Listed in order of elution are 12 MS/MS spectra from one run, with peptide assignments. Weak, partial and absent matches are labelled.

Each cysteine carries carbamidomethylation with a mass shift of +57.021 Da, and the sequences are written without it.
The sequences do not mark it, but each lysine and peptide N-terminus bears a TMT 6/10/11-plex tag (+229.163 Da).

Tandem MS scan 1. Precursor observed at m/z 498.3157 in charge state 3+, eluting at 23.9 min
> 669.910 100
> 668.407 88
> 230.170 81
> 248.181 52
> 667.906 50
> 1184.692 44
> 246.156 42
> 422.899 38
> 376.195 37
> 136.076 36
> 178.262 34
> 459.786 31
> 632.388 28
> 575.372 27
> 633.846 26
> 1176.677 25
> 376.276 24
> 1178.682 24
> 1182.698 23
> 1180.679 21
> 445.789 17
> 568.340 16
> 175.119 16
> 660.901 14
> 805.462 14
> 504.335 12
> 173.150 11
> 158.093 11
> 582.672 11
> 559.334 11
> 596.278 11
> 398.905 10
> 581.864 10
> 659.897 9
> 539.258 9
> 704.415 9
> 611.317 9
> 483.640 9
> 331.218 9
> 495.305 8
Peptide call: TKTEAQK (good)
Explained intensity: 22%
Labelled peaks:
- 230.170: whole tag
- 331.218: b1+
- 376.276: y1+
- 459.786: b4++
- 495.305: b5++
- 504.335: y2+
- 559.334: b6++
- 575.372: y3+
- 581.864: y6++
- 704.415: y4+
- 805.462: y5+

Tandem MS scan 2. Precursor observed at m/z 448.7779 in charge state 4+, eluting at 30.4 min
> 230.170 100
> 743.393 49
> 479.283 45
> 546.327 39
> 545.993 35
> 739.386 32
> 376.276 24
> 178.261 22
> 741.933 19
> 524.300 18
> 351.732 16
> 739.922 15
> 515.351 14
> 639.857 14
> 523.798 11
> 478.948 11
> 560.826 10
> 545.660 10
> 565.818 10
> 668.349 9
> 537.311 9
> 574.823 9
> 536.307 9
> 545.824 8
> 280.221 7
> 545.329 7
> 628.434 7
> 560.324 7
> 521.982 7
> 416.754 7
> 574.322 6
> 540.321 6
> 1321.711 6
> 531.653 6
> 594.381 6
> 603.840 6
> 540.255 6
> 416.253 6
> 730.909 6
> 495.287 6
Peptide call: KDEGTGTLRK (firm)
Explained intensity: 32%; From protein: Talin 1 (Tln1, A0A8C2QN44); Residues: 138-147; Taxon: Cricetulus griseus
Labelled peaks:
- 230.170: whole tag
- 351.732: b2++
- 376.276: y1+
- 416.253: b3++
- 495.287: b5++
- 515.351: y2-NH3+
- 523.798: b6++
- 537.311: y8-NH3++
- 545.824: y8++
- 574.322: b7++
- 628.434: y3-NH3+

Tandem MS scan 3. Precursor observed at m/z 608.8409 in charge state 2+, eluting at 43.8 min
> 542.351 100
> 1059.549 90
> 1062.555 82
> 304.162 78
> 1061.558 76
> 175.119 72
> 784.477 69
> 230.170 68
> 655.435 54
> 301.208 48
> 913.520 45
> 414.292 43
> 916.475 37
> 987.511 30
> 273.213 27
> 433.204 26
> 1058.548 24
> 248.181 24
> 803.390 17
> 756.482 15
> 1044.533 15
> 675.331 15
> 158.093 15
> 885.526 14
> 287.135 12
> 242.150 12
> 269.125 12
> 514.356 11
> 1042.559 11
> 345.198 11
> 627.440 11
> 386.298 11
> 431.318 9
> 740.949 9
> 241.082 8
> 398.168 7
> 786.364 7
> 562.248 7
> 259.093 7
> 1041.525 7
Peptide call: ALQLEEER (firm)
Explained intensity: 68%
Labelled peaks:
- 158.093: y1-NH3+
- 175.119: y1+
- 230.170: whole tag
- 241.082: internal EE-H2O
- 242.150: internal LQ
- 259.093: internal EE
- 273.213: a1+
- 287.135: y2-NH3+
- 301.208: b1+
- 304.162: y2+
- 386.298: a2+
- 414.292: b2+
- 433.204: y3+
- 514.356: a3+
- 542.351: b3+
- 562.248: y4+
- 627.440: a4+
- 655.435: b4+
- 675.331: y5+
- 756.482: a5+
- 784.477: b5+
- 786.364: y6-NH3+
- 803.390: y6+
- 885.526: a6+
- 913.520: b6+
- 916.475: y7+
- 1042.559: b7+

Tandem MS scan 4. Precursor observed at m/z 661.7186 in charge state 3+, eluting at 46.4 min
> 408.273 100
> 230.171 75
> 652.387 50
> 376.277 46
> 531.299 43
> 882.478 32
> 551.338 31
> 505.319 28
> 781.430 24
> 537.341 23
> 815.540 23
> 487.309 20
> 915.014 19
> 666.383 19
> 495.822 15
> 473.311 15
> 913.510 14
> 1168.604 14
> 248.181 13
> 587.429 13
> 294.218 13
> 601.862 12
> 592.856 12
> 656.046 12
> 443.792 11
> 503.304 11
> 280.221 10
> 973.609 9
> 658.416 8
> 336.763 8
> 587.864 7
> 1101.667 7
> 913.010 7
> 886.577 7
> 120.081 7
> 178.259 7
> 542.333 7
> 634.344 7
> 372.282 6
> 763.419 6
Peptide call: KIDASQTEFEK (firm)
Explained intensity: 73%
Labelled peaks:
- 120.081: F immonium
- 230.171: whole tag
- 294.218: b1++
- 376.277: y1+
- 408.273: b3++
- 443.792: b4++
- 487.309: b5++
- 505.319: y2+
- 542.333: b6-H2O++
- 551.338: b6++
- 587.429: b1+
- 592.856: b7-H2O++
- 601.862: b7++
- 652.387: y3+
- 656.046: precursor-NH3+++
- 666.383: b8++
- 763.419: y4-H2O+
- 781.430: y4+
- 815.540: b3+
- 882.478: y5+
- 886.577: b4+
- 973.609: b5+
- 1101.667: b6+
- 1168.604: y8+

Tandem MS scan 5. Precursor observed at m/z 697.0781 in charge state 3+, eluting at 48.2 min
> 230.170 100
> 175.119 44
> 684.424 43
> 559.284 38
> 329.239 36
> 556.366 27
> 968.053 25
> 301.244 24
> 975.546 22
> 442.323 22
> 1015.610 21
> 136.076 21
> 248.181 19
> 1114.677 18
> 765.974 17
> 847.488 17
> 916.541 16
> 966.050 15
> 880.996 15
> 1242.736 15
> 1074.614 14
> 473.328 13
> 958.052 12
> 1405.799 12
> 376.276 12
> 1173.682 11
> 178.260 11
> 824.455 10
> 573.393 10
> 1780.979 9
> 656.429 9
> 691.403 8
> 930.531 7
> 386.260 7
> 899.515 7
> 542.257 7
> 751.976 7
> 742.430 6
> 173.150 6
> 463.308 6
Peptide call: VINQYQVVKPTADR (firm)
Explained intensity: 79%
Labelled peaks:
- 136.076: Y immonium
- 175.119: y1+
- 230.170: whole tag
- 301.244: a1+
- 329.239: b1+
- 442.323: b2+
- 542.257: y5-NH3+
- 556.366: b3+
- 559.284: y5+
- 656.429: a4+
- 684.424: b4+
- 691.403: precursor-NH3+++
- 765.974: b9++
- 824.455: y12++
- 847.488: b5+
- 880.996: y13++
- 899.515: y6-NH3+
- 916.541: y6+
- 958.052: b13++
- 975.546: b6+
- 1015.610: y7+
- 1074.614: b7+
- 1114.677: y8+
- 1173.682: b8+
- 1242.736: y9+
- 1405.799: y10+

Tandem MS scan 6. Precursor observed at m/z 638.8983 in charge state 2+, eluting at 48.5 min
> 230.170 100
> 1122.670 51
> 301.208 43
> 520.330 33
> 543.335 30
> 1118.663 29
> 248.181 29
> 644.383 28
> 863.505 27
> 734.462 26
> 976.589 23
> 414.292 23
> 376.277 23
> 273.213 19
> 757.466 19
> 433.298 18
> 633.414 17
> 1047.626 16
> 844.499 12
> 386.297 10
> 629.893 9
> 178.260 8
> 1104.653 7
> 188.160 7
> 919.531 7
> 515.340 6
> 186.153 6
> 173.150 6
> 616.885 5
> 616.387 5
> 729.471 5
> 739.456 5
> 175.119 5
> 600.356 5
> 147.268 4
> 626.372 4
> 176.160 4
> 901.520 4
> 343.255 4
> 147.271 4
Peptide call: AIETLSGK (firm)
Explained intensity: 71%; From protein: Insulin-like growth factor 2 mRNA-binding protein 2 (Igf2bp2, A0A9J7FV91); Residues: 54-61; Taxon: Cricetulus griseus
Labelled peaks:
- 230.170: whole tag
- 273.213: a1+
- 301.208: b1+
- 376.277: y1+
- 386.297: a2+
- 414.292: b2+
- 433.298: y2+
- 515.340: a3+
- 520.330: y3+
- 543.335: b3+
- 616.387: y4-NH3+
- 626.372: b4-H2O+
- 629.893: precursor-H2O++
- 633.414: y4+
- 644.383: b4+
- 729.471: a5+
- 734.462: y5+
- 739.456: b5-H2O+
- 757.466: b5+
- 844.499: b6+
- 863.505: y6+
- 901.520: b7+
- 976.589: y7+

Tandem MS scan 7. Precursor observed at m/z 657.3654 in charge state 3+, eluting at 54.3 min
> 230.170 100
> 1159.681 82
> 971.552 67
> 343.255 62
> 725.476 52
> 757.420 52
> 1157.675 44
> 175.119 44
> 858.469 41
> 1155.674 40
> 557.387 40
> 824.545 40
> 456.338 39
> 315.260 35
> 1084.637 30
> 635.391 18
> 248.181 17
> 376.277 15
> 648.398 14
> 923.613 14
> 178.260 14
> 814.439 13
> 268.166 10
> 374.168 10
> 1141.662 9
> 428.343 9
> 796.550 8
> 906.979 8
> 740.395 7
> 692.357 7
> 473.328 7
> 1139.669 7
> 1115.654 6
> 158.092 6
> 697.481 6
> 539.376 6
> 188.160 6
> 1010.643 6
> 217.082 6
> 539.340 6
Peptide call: LSYTQQMEDLKR (tentative)
Labelled peaks:
- 158.092: y1-NH3+
- 175.119: y1+
- 230.170: whole tag
- 315.260: a1+
- 343.255: b1+
Likely co-fragmented peptide: LITPAVVSER/2 at m/z 657.40, with b2+ 456.338, b3+ 557.387, b5+ 725.476, y7+ 757.420, b6+ 824.545, y8+ 858.469, b7+ 923.613, y9+ 971.552, b8+ 1010.643

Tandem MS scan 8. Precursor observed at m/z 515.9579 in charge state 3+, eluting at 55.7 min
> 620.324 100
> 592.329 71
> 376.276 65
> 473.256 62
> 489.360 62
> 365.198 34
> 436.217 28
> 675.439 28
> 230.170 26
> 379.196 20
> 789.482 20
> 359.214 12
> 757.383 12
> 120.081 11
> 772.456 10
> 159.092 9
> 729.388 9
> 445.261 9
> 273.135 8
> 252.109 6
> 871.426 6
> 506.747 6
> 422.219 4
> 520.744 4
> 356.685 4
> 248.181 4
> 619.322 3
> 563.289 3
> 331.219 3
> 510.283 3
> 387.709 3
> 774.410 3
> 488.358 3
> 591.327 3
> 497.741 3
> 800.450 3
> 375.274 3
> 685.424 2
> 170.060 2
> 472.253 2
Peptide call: ENFHNWLK (firm)
Explained intensity: 86%; From protein: Transgelin (Tagln2, G3H7Z2); Residues: 50-57; Taxon: Cricetulus griseus
Labelled peaks:
- 120.081: F immonium
- 159.092: W immonium
- 230.170: whole tag
- 252.109: internal HN
- 331.219: a1+
- 359.214: b1+
- 376.276: y1+
- 379.196: b4++
- 436.217: b5++
- 445.261: a2+
- 473.256: b2+
- 489.360: y2+
- 510.283: precursor-NH3+++
- 520.744: b6-NH3++
- 592.329: a3+
- 620.324: b3+
- 675.439: y3+
- 729.388: a4+
- 757.383: b4+
- 772.456: y4-NH3+
- 789.482: y4+
- 871.426: b5+

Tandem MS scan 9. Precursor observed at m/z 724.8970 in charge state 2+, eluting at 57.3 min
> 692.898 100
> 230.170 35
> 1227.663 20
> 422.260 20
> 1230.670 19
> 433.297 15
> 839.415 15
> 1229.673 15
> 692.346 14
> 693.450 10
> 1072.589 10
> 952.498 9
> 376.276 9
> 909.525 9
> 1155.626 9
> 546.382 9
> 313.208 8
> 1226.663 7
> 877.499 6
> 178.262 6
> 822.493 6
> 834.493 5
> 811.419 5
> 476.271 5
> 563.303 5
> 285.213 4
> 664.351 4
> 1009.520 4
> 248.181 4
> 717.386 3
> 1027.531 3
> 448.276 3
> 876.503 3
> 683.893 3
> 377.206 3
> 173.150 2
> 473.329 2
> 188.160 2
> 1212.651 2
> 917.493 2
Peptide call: M[Oxidation]YSEFLGK (firm)
Explained intensity: 62%
Labelled peaks:
- 230.170: whole tag
- 376.276: y1+
- 377.206: b1+
- 433.297: y2+
- 476.271: b2-CH4SO+
- 546.382: y3+
- 563.303: b3-CH4SO+
- 692.346: b4-CH4SO+
- 692.898: precursor-CH4SO++
- 693.450: y4+
- 822.493: y5+
- 839.415: b5-CH4SO+
- 909.525: y6+
- 952.498: b6-CH4SO+
- 1009.520: b7-CH4SO+
- 1072.589: y7+

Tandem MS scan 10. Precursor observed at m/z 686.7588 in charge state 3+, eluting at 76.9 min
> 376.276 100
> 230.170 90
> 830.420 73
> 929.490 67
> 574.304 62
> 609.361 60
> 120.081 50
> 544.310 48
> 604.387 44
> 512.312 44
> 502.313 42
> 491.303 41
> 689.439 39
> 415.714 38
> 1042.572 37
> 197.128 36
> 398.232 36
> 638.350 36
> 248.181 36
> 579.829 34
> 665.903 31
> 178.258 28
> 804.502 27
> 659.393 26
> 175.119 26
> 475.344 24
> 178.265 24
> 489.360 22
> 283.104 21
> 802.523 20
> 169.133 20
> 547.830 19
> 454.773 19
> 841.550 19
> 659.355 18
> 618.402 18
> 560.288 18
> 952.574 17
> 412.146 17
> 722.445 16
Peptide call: KLSTDVDLIVEVLR (good)
Explained intensity: 20%
Labelled peaks:
- 175.119: y1+
- 230.170: whole tag
- 502.313: b5++
- 609.361: b7++
- 665.903: b8++
- 722.445: b9++
- 841.550: y7+
Likely co-fragmented peptide: SDQVNGVLVLSLLDK/3 at m/z 686.75, with y1+ 376.276, y2+ 491.303, b3+ 560.288, y3+ 604.387, b4+ 659.355, y5+ 804.502, b6+ 830.420, b7+ 929.490, b8+ 1042.572

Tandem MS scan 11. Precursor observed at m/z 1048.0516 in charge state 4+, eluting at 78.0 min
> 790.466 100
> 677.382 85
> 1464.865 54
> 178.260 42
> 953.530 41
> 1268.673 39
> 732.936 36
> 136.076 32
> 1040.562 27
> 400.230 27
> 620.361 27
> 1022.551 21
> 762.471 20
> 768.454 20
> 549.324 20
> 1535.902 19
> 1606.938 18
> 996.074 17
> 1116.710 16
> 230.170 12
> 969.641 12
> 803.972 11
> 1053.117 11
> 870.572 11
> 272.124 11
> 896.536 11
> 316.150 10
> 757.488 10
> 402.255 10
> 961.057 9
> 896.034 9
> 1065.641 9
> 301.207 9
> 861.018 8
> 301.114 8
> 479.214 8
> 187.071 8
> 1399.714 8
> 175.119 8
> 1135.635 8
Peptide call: ATFAGLYSLDMGEEGDQAIAEALAAPNHFVLKPQR (firm)
Explained intensity: 91%; From protein: Glutathione synthetase (Gss, G3HAP7); Residues: 333-367; Taxon: Cricetulus griseus
Labelled peaks:
- 136.076: Y immonium
- 175.119: y1+
- 187.071: internal GE
- 230.170: whole tag
- 272.124: internal AEA
- 301.114: internal GDQ
- 301.207: b1+
- 316.150: internal SLD
- 400.230: y3+
- 402.255: b2+
- 479.214: internal YSLD
- 549.324: b3+
- 620.361: b4+
- 677.382: b5+
- 732.936: y10++
- 757.488: y4+
- 762.471: a6+
- 768.454: y11++
- 790.466: b6+
- 803.972: y12++
- 870.572: y5+
- 896.034: y14++
- 896.536: y14++ isotope
- 953.530: b7+
- 969.641: y6+
- 996.074: y16++
- 1022.551: b8-H2O+
- 1040.562: b8+
- 1116.710: y7+
- 1135.635: b9-H2O+
- 1268.673: b10+
- 1399.714: b11+
- 1464.865: y10+
- 1535.902: y11+
- 1606.938: y12+

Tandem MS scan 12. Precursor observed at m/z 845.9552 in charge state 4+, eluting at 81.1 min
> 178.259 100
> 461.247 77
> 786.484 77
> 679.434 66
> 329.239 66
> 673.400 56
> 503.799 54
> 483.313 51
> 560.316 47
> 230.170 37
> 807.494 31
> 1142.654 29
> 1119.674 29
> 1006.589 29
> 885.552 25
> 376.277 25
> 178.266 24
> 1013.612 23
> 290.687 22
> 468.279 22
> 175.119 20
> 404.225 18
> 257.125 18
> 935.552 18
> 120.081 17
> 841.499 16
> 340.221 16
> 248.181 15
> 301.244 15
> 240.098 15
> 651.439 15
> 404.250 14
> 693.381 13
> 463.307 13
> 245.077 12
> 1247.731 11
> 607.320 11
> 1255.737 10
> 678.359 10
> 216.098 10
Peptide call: VPGPVQQALQSAEM[Oxidation]SLDEIEQVILVGGATR (firm)
Explained intensity: 68%
Labelled peaks:
- 175.119: y1+
- 216.098: internal QS
- 230.170: whole tag
- 245.077: internal DE
- 257.125: internal QQ
- 301.244: a1+
- 329.239: b1+
- 404.225: y4+
- 461.247: y5+
- 483.313: b3+
- 560.316: y6+
- 607.320: internal PGPVQQ
- 651.439: a5+
- 673.400: y7+
- 679.434: b5+
- 786.484: y8+
- 807.494: b6+
- 885.552: y9+
- 935.552: b7+
- 1006.589: b8+
- 1013.612: y10+
- 1119.674: b9+
- 1142.654: y11+
- 1247.731: b10+
- 1255.737: y12+

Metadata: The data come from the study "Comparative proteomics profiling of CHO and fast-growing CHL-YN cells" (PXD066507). Sample origin: Cricetulus griseus. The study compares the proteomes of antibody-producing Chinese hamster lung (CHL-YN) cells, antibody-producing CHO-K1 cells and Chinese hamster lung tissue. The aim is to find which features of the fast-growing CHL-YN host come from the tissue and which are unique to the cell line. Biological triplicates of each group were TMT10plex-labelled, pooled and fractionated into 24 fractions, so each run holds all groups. Sample details: tmt channels: CHO-K1-IgG cells, CHL-YN-IgG cells, lung tissue (triplicates); fraction: 12. Peptides were produced with trypsin as the protease. The spectra come from Orbitrap Fusion Lumos, and fragmentation was by HCD.